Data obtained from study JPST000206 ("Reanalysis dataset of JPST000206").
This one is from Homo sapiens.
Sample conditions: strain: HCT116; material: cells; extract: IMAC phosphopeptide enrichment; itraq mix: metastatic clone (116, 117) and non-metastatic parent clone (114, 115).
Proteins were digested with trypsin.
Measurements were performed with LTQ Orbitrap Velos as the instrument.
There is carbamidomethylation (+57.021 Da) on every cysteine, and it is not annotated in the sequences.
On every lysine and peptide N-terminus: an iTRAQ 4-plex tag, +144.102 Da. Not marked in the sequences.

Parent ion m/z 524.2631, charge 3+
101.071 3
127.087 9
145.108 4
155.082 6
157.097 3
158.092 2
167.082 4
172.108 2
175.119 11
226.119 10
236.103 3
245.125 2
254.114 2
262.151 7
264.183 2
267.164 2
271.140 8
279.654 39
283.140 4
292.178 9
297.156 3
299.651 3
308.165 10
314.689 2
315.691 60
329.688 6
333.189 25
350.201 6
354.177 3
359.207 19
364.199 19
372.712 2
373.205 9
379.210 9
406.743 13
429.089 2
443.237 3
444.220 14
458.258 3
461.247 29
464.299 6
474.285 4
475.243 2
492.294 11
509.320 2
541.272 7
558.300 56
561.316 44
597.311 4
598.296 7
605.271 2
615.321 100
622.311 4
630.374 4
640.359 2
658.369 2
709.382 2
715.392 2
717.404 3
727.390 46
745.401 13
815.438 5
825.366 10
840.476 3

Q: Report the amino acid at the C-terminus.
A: That is arginine (R).

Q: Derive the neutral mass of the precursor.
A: 1569.767 Da; that is (m/z − 1.00728) times 3.

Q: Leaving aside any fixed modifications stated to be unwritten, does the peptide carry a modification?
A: Yes, it is modified: phosphorylation on S4.

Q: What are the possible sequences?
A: FSLS(ph)PSLGPQASR - 99%

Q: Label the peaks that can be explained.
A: 101.071 -> imm(Q) | 127.087 -> int(GP-CO) | 145.108 -> whole tag | 155.082 -> int(GP) | 158.092 -> y1-NH3+ | 175.119 -> y1+ | 226.119 -> int(PQ) | 245.125 -> y2-NH3+ | 262.151 -> y2+ | 264.183 -> a1+ | 271.140 -> y5-NH3++ | 279.654 -> y5++ | 283.140 -> int(GPQ) | 292.178 -> b1+ | 297.156 -> int(PQA) | 299.651 -> y6-NH3++ | 308.165 -> y6++ | 333.189 -> y3+ | 354.177 -> int(GPQA) | 379.210 -> b2+ | 443.237 -> y4-H2O+ | 444.220 -> y4-NH3+ | 461.247 -> y4+ | 464.299 -> a3+ | 474.285 -> b3-H2O+ | 492.294 -> b3+ | 541.272 -> y5-NH3+ | 558.300 -> y5+ | 561.316 -> b4-H3PO4+ | 597.311 -> y6-H2O+ | 598.296 -> y6-NH3+ | 615.321 -> y6+ | 658.369 -> b5-H3PO4+ | 745.401 -> b6-H3PO4+ | 815.438 -> y8+ | 825.366 -> b6-H2O+

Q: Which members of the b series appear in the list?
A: b1, b2 and b3.